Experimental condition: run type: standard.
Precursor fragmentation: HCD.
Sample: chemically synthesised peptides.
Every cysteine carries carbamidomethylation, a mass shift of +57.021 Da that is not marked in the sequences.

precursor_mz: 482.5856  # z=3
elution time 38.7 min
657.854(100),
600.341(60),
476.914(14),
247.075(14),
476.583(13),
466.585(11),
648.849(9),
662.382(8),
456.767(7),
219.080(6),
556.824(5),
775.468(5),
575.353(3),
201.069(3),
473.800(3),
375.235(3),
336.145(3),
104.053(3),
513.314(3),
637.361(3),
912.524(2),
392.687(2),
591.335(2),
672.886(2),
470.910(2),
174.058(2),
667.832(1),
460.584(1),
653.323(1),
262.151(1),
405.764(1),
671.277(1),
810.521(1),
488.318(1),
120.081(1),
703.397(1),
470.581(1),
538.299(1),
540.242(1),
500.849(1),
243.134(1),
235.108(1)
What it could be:
1. MDSSIHLSSLISR (prob. 0.99)
Formula: C60H104N18O21S
Calculated monoisotopic mass: 1444.7344 Da
Intensity explained: 87%
Bond coverage: 11 of 12
Neutral mass: 1444.735 Da
Order not shown by the fragments: S12-R13
Peak labels: 104.053 = Imm-M | 219.080 = a2 | 247.075 = b2 | 262.151 = y2 | 336.145 = b6²⁺ | 375.235 = y3 | 392.687 = b7²⁺ | 456.767 = y8²⁺ | 476.583 = precursor-H2O³⁺ | 476.914 = precursor-NH3³⁺ | 488.318 = y4 | 513.314 = y9²⁺ | 556.824 = y10²⁺ | 575.353 = y5 | 591.335 = y11-H2O²⁺ | 600.341 = y11²⁺ | 648.849 = y12-H2O²⁺ | 657.854 = y12²⁺ | 662.382 = y6 | 671.277 = b6 | 775.468 = y7 | 912.524 = y8